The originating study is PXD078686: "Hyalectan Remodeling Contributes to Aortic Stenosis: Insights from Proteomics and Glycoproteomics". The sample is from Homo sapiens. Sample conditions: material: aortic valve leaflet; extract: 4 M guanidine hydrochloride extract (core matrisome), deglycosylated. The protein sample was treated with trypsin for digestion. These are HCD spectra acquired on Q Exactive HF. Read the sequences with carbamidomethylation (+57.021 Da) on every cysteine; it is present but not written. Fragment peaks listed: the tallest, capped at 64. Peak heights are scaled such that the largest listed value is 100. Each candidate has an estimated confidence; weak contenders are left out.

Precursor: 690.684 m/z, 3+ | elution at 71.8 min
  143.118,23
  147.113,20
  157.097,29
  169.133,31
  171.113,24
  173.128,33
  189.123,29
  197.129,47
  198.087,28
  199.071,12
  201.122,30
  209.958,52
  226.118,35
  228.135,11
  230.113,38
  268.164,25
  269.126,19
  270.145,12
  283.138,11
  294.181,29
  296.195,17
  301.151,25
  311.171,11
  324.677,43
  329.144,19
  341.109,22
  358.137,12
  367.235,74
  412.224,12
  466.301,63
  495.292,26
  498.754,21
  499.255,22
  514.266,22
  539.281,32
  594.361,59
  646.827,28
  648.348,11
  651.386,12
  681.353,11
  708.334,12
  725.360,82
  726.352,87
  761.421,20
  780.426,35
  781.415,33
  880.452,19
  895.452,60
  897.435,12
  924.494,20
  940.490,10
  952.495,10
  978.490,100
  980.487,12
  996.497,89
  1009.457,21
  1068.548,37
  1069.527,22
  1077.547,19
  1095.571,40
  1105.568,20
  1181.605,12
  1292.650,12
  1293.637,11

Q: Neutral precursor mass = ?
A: M = (m/z − 1.00728) × 3 = 2069.030 Da.

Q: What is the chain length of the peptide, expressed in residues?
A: The peptide has 21 residues.

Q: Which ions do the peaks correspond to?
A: y2 = 189.123, b2 = 197.129, b3 = 296.195, b4 = 367.235, b5 = 466.301, b6 = 594.361, b7 = 651.386, b8 = 780.426, b9 = 895.452, b10 = 996.497, b11 = 1095.571, y2-18 = 171.113, y3-18 = 228.135, b10-18 = 978.490, b11-18 = 1077.547, b13-18 = 1292.650, b13-17 = 1293.637, a2 = 169.133, int PVA = 268.164, int GDGV = 329.144, int QGDG = 358.137, int PVAVQ = 495.292

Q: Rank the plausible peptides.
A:
1) VPVAVQGEDTVQSLTQGDGVA 99%